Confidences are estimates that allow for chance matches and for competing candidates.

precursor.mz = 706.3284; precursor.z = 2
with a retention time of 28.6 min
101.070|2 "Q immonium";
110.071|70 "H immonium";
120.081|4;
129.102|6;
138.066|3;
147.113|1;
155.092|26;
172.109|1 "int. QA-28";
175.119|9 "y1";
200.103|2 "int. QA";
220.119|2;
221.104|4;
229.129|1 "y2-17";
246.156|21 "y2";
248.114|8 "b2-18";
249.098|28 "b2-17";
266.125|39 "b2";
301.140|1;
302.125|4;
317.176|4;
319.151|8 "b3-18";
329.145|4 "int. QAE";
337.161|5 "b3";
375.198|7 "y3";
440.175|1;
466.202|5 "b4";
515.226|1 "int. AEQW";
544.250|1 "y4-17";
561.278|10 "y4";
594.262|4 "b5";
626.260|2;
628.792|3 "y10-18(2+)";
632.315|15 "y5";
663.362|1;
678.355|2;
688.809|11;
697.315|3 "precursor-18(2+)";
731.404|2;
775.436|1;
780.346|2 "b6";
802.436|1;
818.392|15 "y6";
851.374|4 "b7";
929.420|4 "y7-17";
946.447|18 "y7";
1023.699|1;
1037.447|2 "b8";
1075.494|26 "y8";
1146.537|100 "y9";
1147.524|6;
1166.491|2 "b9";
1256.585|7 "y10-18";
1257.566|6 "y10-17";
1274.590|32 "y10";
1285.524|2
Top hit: HQAEQWAWEAR
Confidence: 99%
Also possible: nothing close
Modifications: none
Formula: C63H86N20O18
Calculated mass: 1410.6429 Da
Mass error: -0.5 ppm
Cleavages seen: 10 of 10
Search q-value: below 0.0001
Source protein: Restriction of telomere capping protein 5 (SMACR_07385, A0A8S8ZKU0)
Organism: Sordaria macrospora
Observed mass: 1410.642 Da
Stretches of unproven order: none

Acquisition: The sample analysed here came from Sordaria macrospora. Sample conditions: strain: R19027 (wild type); genotype: wild type; genome: PRJNA391581; material: mycelium; time: 7 days; medium: BMM liquid medium; method: trypsin digestion, pH 8. Proteins were cut into peptides with trypsin.